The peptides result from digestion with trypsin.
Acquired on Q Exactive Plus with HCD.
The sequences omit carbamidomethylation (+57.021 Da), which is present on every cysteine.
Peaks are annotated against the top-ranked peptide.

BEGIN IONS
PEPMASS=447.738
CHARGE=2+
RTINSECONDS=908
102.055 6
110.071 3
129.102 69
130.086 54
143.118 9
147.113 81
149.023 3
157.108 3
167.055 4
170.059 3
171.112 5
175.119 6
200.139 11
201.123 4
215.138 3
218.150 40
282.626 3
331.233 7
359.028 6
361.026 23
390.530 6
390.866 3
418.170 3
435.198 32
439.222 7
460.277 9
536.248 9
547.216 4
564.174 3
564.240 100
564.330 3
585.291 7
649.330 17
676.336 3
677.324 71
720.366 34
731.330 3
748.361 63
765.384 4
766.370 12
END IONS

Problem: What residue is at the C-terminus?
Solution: It is lysine (K).

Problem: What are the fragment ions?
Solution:
147.113: y_1+
218.150: y_2+
331.233: y_3+
460.277: y_4+
435.198: b_3+
564.240: b_4+
282.626: b_4++
677.324: b_5+
748.361: b_6+
129.102: y_1-H2O+
130.086: y_1-NH3+
200.139: y_2-H2O+
201.123: y_2-NH3+
418.170: b_3-NH3+
547.216: b_4-NH3+
731.330: b_6-NH3+
536.248: a_4+
649.330: a_5+
720.366: a_6+
439.222: prec-NH3++
102.055: E immonium

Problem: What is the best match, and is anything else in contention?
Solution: RYDEIAK
Confidence: almost certain, 99%

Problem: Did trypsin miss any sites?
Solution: Yes; the enzyme missed 1, after R1.